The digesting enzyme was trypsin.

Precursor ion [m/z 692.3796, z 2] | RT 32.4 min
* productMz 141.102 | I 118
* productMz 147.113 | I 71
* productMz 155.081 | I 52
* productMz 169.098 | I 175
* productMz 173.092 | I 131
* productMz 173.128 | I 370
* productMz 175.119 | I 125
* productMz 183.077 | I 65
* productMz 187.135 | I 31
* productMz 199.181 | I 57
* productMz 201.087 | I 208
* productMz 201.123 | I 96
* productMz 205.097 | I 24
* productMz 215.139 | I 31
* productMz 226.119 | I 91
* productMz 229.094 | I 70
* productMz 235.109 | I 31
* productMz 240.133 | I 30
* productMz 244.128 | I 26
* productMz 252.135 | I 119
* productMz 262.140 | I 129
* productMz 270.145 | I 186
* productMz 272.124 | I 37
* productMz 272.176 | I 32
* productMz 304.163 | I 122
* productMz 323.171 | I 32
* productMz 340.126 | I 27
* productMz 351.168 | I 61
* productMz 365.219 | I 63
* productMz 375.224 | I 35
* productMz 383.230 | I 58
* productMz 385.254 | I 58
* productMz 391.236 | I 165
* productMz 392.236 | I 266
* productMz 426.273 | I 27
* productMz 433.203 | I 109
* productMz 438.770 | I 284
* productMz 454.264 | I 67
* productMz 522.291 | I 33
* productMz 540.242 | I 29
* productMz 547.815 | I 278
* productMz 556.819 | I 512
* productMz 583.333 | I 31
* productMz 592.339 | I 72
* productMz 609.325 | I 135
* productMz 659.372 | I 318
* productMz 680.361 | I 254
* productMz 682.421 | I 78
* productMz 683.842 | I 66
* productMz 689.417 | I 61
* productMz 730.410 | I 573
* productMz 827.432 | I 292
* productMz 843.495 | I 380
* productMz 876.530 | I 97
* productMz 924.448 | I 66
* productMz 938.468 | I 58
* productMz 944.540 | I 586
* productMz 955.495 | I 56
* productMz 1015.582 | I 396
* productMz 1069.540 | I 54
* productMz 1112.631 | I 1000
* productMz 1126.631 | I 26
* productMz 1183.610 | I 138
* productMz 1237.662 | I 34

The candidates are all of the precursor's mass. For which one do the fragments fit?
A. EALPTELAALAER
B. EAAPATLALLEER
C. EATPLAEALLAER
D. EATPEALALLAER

B

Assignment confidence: near certain, 99%
Fragment assignments: 141.102 [internal-AP-CO], 169.098 [internal-AP], 173.092 [a2+], 175.119 [y1+], 183.077 [b2-H2O+], 201.087 [b2+], 215.139 [internal-TL], 240.133 [internal-AAP], 244.128 [a3+], 252.135 [internal-PAT-H2O], 270.145 [internal-PAT], 272.124 [b3+], 304.163 [y2+], 351.168 [b4-H2O+], 383.230 [internal-PATL], 433.203 [y3+], 454.264 [internal-PATLA], 547.815 [y10-H2O++], 556.819 [y10++], 583.333 [y11-H2O++], 592.339 [y11++], 659.372 [y5+], 730.410 [y6+], 843.495 [y7+], 944.540 [y8+], 1015.582 [y9+], 1112.631 [y10+]
Another precursor seems to contribute: SLNNQFASFIDK (2+, m/z 692.35): 147.113 [y1+], 201.123 [b2+], 262.140 [y2+], 375.224 [y3+], 522.291 [y4+], 609.325 [y5+], 680.361 [y6+], 827.432 [y7+], 955.495 [y8+]